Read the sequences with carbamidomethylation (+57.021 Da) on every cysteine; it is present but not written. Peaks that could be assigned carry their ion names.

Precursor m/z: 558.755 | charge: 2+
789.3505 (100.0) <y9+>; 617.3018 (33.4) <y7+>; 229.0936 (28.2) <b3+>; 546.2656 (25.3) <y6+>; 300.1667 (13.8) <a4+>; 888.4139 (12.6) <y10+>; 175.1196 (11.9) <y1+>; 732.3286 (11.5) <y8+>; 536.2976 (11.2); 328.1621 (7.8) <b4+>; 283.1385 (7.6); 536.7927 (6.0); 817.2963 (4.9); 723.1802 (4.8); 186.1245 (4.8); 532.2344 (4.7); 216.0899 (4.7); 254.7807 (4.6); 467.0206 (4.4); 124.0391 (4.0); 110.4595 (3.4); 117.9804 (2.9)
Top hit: GGNVGDAGGAADR
Match probability: 99%
Mods: none
Chemical formula: C42H69N17O19
Calculated monoisotopic mass: 1115.4956 Da
Share of listed intensity explained: 78%
Cleavages seen: 6 of 12
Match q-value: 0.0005

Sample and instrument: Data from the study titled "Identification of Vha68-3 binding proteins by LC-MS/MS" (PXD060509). Sample source (organism): Drosophila melanogaster. Recorded for this sample: strain: S2 cell line; material: cells; extract: anti-HA immunoprecipitate, in-gel digest. Proteins were proteolysed with trypsin. What were the spectra measured on? Orbitrap Fusion Lumos. Where isotope peaks gave a fragment's charge, it was converted to its singly charged m/z.